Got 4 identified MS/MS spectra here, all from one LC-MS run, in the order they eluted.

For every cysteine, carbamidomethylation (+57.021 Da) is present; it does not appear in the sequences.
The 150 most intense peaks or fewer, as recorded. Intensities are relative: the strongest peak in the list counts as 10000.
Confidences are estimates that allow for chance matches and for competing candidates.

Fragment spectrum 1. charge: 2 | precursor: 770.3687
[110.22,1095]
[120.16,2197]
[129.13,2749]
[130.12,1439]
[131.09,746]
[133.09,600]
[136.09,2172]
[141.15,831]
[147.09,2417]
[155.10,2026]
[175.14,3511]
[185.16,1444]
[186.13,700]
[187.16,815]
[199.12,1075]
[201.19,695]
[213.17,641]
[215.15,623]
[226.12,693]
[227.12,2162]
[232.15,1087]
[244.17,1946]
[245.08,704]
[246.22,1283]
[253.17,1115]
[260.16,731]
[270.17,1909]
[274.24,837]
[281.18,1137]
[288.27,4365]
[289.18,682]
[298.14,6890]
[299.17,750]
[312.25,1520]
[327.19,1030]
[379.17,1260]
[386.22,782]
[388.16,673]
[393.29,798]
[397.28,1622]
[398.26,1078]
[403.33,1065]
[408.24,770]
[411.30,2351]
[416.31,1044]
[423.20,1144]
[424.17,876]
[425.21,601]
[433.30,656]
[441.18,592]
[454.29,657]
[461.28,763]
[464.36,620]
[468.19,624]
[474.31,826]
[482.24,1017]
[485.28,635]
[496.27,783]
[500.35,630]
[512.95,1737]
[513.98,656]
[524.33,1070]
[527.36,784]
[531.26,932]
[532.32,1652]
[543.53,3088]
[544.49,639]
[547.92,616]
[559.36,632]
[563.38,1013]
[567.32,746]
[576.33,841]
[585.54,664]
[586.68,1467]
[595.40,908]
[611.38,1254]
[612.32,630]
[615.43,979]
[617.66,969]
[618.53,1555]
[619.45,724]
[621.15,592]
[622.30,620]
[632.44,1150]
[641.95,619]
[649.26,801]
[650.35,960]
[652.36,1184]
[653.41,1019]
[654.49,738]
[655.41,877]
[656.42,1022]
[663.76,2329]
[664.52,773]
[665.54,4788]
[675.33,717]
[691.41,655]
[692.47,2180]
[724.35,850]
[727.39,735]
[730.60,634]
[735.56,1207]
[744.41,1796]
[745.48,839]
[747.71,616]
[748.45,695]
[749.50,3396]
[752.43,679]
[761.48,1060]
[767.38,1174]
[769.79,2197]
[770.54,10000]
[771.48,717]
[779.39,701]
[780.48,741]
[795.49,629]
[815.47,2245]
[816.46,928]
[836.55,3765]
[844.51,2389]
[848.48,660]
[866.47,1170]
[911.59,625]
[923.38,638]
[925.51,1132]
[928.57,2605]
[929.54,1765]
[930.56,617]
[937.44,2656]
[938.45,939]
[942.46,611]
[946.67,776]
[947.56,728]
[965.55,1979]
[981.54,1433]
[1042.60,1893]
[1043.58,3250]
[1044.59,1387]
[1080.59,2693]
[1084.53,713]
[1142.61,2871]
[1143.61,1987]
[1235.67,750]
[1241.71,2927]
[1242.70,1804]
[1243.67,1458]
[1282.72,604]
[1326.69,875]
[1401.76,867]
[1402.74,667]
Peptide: HCVVDIAPDEVER via the M+1 peak
Reliability: firm, 99%
Matched intensity: 24% | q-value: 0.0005
Peak annotations: 175.14 -> y(1), 270.17 -> a(2), 298.14 -> b(2), 379.17 -> b(3)-18, 397.28 -> b(3), 403.33 -> y(3), 496.27 -> b(4), 532.32 -> y(4), 611.38 -> b(5), 612.32 -> b(5) M+1, 724.35 -> b(6), 727.39 -> y(6)-17, 744.41 -> y(6), 745.48 -> y(6) M+1, 795.49 -> b(7), 815.47 -> y(7), 816.46 -> y(7) M+1, 928.57 -> y(8), 929.54 -> y(8) M+1, 1043.58 -> y(9), 1044.59 -> y(9) M+1, 1142.61 -> y(10), 1143.61 -> y(10) M+1, 1235.67 -> b(11), 1241.71 -> y(11), 1242.70 -> y(11) M+1, 1401.76 -> y(12), 1402.74 -> y(12) M+1

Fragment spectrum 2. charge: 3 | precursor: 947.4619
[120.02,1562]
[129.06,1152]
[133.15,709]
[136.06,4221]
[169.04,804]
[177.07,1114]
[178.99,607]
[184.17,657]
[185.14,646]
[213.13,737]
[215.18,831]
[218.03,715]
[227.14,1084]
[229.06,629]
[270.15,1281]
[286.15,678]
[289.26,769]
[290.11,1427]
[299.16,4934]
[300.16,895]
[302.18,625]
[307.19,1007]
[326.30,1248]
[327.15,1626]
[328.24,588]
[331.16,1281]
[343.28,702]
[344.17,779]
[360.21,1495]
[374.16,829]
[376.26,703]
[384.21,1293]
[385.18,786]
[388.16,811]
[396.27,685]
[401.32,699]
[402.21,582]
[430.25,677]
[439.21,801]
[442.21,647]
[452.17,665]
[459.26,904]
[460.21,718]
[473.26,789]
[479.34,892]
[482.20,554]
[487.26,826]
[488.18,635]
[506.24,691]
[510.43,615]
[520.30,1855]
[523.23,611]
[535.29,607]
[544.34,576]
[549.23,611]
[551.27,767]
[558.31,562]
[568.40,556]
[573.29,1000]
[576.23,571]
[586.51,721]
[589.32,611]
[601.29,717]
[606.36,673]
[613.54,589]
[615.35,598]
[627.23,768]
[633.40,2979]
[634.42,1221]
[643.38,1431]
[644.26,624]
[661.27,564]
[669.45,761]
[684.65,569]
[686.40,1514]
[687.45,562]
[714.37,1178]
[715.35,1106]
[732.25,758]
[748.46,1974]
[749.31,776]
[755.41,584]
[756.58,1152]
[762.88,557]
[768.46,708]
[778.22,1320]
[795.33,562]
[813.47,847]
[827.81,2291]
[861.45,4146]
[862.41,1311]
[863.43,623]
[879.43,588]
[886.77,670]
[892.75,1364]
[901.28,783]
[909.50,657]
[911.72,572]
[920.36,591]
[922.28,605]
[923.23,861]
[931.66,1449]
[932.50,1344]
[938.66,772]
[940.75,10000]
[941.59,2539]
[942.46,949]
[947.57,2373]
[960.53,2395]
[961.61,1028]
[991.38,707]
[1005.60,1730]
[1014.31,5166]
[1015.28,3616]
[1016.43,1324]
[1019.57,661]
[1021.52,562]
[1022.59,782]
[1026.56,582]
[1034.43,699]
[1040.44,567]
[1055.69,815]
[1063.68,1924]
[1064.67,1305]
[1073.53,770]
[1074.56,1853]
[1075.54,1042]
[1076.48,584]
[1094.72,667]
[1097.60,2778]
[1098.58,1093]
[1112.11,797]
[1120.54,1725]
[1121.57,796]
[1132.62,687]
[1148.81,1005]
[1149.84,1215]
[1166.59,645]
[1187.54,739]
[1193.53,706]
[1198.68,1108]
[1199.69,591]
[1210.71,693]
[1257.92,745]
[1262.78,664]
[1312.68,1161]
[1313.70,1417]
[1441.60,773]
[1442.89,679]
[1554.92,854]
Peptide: YYGCGLVFPEVLENTHVLDLGSGSGR via the M+1 peak
Reliability: firm, 98%
Matched intensity: 42% | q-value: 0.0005
Peak annotations: 120.02 -> imm(F), 136.06 -> imm(Y), 215.18 -> y(2)-17, 299.16 -> a(2), 302.18 -> y(3)-17, 327.15 -> b(2), 376.26 -> y(4), 384.21 -> b(3), 520.30 -> y(6), 544.34 -> b(4), 573.29 -> a(5), 601.29 -> b(5), 615.35 -> y(7)-18, 633.40 -> y(7), 634.42 -> y(7) M+1, 714.37 -> b(6), 748.46 -> y(8), 749.31 -> y(8) M+1, 778.22 -> y(15)^2+, 813.47 -> b(7), 827.81 -> y(16)^2+, 861.45 -> y(9), 862.41 -> y(9) M+1, 931.66 -> b(16)-18^2+ or y(18)-18^2+, 940.75 -> y(18)^2+ or b(16)^2+, 960.53 -> y(10), 961.61 -> y(10) M+1, 1014.31 -> y(19)^2+, 1063.68 -> y(20)^2+, 1097.60 -> y(11), 1098.58 -> y(11) M+1, 1120.54 -> y(21)^2+, 1148.81 -> y(22)^2+, 1198.68 -> y(12), 1199.69 -> y(12) M+1, 1312.68 -> y(13), 1554.92 -> y(15)

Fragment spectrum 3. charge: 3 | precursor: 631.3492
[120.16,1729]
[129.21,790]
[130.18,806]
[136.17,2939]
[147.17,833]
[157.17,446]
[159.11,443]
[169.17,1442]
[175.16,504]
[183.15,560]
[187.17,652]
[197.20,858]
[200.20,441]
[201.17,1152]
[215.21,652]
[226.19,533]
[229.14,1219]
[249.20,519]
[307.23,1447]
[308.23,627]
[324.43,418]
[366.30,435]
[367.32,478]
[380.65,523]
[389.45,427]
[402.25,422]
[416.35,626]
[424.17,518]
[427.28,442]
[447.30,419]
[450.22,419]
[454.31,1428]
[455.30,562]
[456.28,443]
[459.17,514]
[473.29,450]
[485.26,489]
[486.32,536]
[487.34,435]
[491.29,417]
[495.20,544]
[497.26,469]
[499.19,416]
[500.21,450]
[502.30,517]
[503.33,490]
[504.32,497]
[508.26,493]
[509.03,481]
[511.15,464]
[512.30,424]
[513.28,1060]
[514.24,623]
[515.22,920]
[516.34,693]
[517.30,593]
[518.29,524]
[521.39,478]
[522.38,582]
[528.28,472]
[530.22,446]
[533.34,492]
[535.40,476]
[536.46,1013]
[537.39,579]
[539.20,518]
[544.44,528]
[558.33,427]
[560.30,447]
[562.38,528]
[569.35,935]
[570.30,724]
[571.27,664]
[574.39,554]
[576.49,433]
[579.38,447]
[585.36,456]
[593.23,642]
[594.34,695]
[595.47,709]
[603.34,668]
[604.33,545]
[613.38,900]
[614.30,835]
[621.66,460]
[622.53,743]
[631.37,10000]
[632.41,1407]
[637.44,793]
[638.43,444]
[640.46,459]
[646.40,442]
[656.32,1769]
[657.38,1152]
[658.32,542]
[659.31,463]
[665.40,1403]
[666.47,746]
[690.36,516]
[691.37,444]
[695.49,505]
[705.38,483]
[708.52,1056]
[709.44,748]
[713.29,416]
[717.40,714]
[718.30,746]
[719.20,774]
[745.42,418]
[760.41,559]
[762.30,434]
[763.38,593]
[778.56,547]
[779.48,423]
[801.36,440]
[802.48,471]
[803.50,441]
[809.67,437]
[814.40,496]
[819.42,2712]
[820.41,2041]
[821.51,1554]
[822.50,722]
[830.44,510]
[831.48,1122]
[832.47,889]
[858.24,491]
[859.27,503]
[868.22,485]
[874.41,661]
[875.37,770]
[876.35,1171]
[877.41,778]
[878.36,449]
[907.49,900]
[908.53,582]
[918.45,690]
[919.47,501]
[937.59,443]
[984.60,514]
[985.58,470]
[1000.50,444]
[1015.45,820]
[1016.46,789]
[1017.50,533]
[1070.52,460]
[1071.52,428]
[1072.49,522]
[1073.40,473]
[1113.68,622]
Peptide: ERPPNAIEYLATYLLK via the M+1 peak
Reliability: firm, 99%
Matched intensity: 14% | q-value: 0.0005
Peak annotations: 130.18 -> y(1)-17, 136.17 -> imm(Y), 147.17 -> y(1), 454.31 -> b(8)^2+, 536.46 -> y(4), 594.34 -> b(5), 637.44 -> y(5), 665.40 -> b(6), 666.47 -> b(6) M+1, 708.52 -> y(6), 778.56 -> b(7), 907.49 -> b(8), 908.53 -> b(8) M+1, 984.60 -> y(8), 1070.52 -> b(9), 1113.68 -> y(9)

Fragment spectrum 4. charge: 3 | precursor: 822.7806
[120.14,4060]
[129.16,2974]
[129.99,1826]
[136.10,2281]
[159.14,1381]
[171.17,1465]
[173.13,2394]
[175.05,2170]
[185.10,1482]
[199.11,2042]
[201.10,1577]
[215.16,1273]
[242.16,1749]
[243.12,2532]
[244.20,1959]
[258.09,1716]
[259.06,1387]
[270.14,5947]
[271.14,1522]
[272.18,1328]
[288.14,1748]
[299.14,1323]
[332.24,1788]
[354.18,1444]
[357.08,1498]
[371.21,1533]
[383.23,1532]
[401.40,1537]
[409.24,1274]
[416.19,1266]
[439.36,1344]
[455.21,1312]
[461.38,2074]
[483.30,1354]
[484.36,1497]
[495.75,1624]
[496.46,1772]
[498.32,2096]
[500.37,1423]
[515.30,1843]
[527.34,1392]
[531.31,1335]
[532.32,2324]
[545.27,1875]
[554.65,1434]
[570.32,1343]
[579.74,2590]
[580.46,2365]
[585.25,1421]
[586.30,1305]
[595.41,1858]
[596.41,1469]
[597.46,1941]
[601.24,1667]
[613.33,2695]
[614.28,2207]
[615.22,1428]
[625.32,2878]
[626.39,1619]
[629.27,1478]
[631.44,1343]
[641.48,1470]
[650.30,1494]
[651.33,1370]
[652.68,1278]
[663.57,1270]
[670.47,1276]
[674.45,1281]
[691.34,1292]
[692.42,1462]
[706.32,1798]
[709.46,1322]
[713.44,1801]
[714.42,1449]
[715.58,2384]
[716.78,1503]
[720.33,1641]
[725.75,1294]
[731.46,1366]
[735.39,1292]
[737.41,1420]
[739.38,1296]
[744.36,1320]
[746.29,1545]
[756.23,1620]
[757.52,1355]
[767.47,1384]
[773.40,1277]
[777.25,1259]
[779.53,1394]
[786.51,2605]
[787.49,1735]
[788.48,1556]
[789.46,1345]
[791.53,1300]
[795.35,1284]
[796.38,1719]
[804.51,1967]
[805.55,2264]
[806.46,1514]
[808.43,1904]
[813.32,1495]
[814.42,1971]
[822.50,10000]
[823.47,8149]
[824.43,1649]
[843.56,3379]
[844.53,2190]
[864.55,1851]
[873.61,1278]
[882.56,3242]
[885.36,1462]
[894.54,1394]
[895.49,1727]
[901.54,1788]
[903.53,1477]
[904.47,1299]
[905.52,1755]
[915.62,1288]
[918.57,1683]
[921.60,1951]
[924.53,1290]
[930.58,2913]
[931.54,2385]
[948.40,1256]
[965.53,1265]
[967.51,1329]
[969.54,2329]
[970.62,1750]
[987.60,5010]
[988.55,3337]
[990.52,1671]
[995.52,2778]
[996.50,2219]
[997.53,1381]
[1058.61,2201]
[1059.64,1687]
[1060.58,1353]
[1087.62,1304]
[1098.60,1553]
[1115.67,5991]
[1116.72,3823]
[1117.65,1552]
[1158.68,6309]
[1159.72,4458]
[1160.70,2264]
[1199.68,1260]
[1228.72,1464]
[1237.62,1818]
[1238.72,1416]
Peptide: QLEELPGDILEIGAGSGASLNLLR via the M+1 peak
Reliability: firm, 99%
Matched intensity: 22% | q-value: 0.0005
Peak annotations: 175.05 -> y(1), 242.16 -> b(2), 354.18 -> b(3)-17, 371.21 -> b(3), 401.40 -> y(3), 500.37 -> b(4), 515.30 -> y(4), 613.33 -> b(5), 692.42 -> b(6)-18, 715.58 -> y(6), 767.47 -> b(7), 786.51 -> y(7), 843.56 -> y(8), 844.53 -> y(8) M+1, 882.56 -> b(8), 930.58 -> y(9), 987.60 -> y(10), 988.55 -> y(10) M+1, 995.52 -> b(9), 996.50 -> b(9) M+1, 1058.61 -> y(11), 1059.64 -> y(11) M+1, 1115.67 -> y(12), 1116.72 -> y(12) M+1, 1228.72 -> y(13), 1237.62 -> b(11), 1238.72 -> b(11) M+1

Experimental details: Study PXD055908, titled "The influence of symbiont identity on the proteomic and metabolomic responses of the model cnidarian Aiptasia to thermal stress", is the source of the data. The analysed material came from Exaiptasia diaphana. Conditions of this sample: material: host tissue fraction (symbionts removed). The proteins underwent trypsin digestion. Instrument: Orbitrap Fusion Lumos, HCD. Fragment masses are of low resolution, good to about 0.5 m/z.